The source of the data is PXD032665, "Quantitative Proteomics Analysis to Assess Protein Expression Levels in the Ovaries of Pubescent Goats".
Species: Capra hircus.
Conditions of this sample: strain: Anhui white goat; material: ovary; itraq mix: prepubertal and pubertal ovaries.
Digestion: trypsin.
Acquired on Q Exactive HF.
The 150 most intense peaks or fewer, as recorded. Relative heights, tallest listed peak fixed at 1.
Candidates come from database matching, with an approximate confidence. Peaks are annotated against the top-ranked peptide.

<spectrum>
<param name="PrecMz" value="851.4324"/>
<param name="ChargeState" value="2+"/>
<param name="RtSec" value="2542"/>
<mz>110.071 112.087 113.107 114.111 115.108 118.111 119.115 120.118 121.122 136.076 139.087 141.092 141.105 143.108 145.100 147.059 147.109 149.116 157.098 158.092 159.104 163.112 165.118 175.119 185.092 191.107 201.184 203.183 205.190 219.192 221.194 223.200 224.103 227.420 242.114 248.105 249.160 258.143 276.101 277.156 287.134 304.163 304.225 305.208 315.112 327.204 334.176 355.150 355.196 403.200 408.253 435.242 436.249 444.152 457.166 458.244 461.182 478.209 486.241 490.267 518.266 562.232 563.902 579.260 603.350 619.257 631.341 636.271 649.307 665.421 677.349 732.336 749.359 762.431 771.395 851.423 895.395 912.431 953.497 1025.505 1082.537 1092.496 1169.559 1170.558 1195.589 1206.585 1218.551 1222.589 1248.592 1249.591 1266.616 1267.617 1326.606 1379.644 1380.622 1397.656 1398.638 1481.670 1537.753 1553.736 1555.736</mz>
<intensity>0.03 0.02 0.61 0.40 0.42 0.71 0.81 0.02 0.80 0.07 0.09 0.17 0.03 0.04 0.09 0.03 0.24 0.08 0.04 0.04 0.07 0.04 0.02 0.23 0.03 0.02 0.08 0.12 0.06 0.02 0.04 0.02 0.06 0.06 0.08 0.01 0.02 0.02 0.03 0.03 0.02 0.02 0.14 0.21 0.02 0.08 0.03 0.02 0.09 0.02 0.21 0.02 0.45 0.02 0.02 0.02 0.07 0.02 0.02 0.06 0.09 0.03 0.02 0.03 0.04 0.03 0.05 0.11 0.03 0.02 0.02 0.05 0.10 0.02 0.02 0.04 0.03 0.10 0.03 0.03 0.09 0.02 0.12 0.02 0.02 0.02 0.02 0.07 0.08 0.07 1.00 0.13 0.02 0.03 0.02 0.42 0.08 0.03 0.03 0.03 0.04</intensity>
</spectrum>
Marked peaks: 175.119 = y_1 +R, 304.163 = y_2 +E, 478.209 = y_3 +C(pam), 579.260 = y_4 +T, 636.271 = y_5 +G, 749.359 = y_6 +L, 912.431 = y_7 +Y, 1025.505 = y_8 +L, 1082.537 = y_9 +G, 1169.559 = y_10 +S, 1266.616 = y_11 +P, 436.249 = b_1 +(itraq8)-M, 677.349 = b_4 +PSG, 953.497 = b_6 +LY, 158.092 = y_1-NH3, 287.134 = y_2-NH3, 461.182 = y_3-NH3, 562.232 = y_4-NH3, 619.257 = y_5-NH3, 732.336 = y_6-NH3, 895.395 = y_7-NH3, 1248.592 = y_11-H2O, 408.253 = a_1, 157.098 = internal-PS-CO, 185.092 = internal-PS, 224.103 = internal-PSG-H2O, 242.114 = internal-PSG, 248.105 = internal-TC(pam)-CO, 249.160 = internal-LY-CO, 258.143 = internal-SGL, 276.101 = internal-TC(pam), 277.156 = internal-LY, 334.176 = internal-GLY, 355.196 = internal-PSGL, 631.341 = internal-PSGLYL, 112.087 = imm(R-NH3), 136.076 = imm(Y), 113.107 = tag reporter, 114.111 = tag reporter, 115.108 = tag reporter, 118.111 = tag reporter, 119.115 = tag reporter, 120.118 = tag reporter, 121.122 = tag reporter, 1170.558 = y_10 iso1, 1249.591 = y_11-H2O iso1, 1267.617 = y_11 iso1
Potential peptides:
1. (itraq8)-MPSGLYLGTC(pam)ER (0.90)
Modifications: an iTRAQ 8-plex tag on the N-terminus and propionamide on C10; Molecular formula: C66[13C]7H120N19[15N]O22S2; Calculated monoisotopic mass: 1700.8533 Da; Error: -1.8 ppm; Share of listed intensity explained: 71%; Backbone bonds with an ion: 11 of 11; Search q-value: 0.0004; Observed mass: 1700.850 Da; Residues whose order the peaks leave open: none